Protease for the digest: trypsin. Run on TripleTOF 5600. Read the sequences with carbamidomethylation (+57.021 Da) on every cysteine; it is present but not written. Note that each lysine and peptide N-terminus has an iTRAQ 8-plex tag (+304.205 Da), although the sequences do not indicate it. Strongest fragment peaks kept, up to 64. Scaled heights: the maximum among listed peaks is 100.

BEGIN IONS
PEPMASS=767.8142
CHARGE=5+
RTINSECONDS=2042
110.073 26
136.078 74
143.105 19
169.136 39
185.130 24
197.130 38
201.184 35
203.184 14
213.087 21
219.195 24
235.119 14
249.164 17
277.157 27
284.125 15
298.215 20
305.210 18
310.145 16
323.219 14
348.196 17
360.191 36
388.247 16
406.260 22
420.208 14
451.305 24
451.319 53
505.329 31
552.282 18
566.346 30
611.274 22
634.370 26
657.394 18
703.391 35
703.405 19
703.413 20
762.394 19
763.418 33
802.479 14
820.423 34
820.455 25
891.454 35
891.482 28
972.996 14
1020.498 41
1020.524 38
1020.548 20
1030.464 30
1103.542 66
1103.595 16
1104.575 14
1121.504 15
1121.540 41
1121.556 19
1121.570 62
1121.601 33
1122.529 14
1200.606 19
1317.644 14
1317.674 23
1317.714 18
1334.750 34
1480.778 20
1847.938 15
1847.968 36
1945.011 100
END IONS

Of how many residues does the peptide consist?
The peptide has 30 residues.

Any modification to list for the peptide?
No, none to report.

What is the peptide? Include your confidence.
TVEEGAETPVYLALLPPDATEPHGQLVHDK, probability 99%

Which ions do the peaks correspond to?
y15 at 1945.011, Imm-Y at 136.078, b8-H2O at 1103.542, b8 at 1121.570, y1 at 451.319, b7 at 1020.524, PV internal at 197.130, PVY internal at 360.191, y14 at 1847.968, b5 at 820.423, y9 at 1334.750, b4 at 763.418, y18++ at 1121.601, b2 at 505.329, y2 at 566.346, b6 at 891.482, YL internal at 277.157, Imm-H at 110.073, b3 at 634.370, LA internal at 185.130, b10 at 1317.674, b1 at 406.260, PD internal at 213.087, y16-H2O++ at 1020.548, LAL internal at 298.215, y3 at 703.405, b9-H2O at 1200.606, whole tag at 305.210, y9-NH3 at 1317.714, PVYLAL internal at 657.394, PDA internal at 284.125, y15++ at 972.996, y4 at 802.479, PH internal at 235.119

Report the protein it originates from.
Carbonyl reductase (NADPH) (CBR3, A0ABI8AHP1), residues 243 to 272.

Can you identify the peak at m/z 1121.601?
That's y18++ at m/z 1121.601, in other words the last 18 residues (ALLPPDATEPHGQLVHDK), charge 2+.

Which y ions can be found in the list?
y1, y2, y3, y4, y9, y14, y15 and y18.

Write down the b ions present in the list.
b1, b2, b3, b4, b5, b6, b7, b8 and b10.